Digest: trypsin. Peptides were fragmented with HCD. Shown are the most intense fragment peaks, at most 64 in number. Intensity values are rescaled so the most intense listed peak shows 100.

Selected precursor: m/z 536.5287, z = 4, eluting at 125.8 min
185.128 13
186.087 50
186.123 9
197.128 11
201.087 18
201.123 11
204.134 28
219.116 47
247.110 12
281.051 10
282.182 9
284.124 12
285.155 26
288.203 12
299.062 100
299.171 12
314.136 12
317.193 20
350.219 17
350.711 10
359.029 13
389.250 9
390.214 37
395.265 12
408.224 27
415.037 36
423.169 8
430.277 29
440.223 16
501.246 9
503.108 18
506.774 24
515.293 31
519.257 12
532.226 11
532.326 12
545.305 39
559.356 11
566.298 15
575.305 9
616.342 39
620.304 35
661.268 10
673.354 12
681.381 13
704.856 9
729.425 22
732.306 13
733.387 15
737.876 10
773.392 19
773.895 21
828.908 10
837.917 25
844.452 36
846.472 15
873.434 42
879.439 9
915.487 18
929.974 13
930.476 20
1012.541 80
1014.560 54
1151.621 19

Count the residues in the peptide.
It has 20 residues.

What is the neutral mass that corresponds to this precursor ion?
The value is 2142.086 Da, the product of (m/z − 1.00728) and 4.

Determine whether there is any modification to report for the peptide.
None.

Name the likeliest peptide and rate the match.
VGQLAEAEGHHPALLTEWGK
Match confidence: 99%

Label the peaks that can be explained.
186.123	y2-H2O
204.134	y2
282.182	internal PAL
285.155	b3
299.171	internal GQL
390.214	y3
395.265	internal PALL
501.246	y4-H2O
519.257	y4
620.304	y5
673.354	y12++
733.387	y6
737.876	y13++
773.392	y14++
773.895	y14++ isotope
828.908	y15-H2O++
837.917	y15++
846.472	y7
873.434	y16++
929.974	y17++
930.476	y17++ isotope
1014.560	y9
1151.621	y10
Likely co-fragmented peptide: M[Oxidation]VLVHPADIADIAAR (3+, m/z 536.62): b2 247.110, y3 317.193, y4 430.277, y5 545.305, y6 616.342, y7 729.425, y8 844.452, b8 879.439, y9 915.487, y10 1012.541